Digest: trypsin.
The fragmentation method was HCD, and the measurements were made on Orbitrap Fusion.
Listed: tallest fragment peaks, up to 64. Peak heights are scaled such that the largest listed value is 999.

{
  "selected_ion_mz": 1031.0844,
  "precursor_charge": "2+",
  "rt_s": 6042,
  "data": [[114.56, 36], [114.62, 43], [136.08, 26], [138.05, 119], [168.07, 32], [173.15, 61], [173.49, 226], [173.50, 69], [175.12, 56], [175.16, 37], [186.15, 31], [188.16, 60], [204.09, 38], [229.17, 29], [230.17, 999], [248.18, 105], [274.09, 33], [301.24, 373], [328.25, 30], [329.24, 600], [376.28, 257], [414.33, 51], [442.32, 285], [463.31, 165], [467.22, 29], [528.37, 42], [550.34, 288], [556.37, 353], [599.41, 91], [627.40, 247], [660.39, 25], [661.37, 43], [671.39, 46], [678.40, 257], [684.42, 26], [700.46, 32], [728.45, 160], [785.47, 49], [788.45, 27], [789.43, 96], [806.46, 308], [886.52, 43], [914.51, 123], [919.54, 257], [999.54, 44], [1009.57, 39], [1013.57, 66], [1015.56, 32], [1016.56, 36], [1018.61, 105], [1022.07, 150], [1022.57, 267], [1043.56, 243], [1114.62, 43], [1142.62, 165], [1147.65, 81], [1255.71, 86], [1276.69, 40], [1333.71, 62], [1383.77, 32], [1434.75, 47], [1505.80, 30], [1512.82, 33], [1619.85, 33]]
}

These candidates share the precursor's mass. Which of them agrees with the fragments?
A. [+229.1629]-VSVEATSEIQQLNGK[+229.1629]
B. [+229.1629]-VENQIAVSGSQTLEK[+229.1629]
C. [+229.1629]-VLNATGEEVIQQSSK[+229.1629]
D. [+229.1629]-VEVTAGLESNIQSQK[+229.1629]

Answer: C
Looking at matched b and y ions, we get 2 for A, 2 for B, 24 for C and 2 for D.

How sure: very strong, 99%
Matched peaks: 230.17: cleaved tag; 329.24: b1; 301.24: a1; 556.37: b3; 806.46: y5; 550.34: y3; 442.32: b2; 1022.57: parent-NH3++; 678.40: y4; 376.28: y1; 919.54: y6; 627.40: b4; 1043.56: b8; 463.31: y2; 1142.62: b9; 728.45: b5; 1022.07: parent-H2O++; 914.51: b7; 1018.61: y7; 789.43: y5-NH3; 599.41: a4; 1255.71: b10; 1147.65: y8; 1333.71: y10; 414.33: a2; 785.47: b6; 1434.75: y11; 661.37: y4-NH3; 886.52: a7; 1114.62: a9; 528.37: a3; 1276.69: y9; 1016.56: a8 iso1; 1619.85: y13; 700.46: a5; 1015.56: a8; 1383.77: b11; 1505.80: y12; 788.45: y5-H2O; 660.39: y4-H2O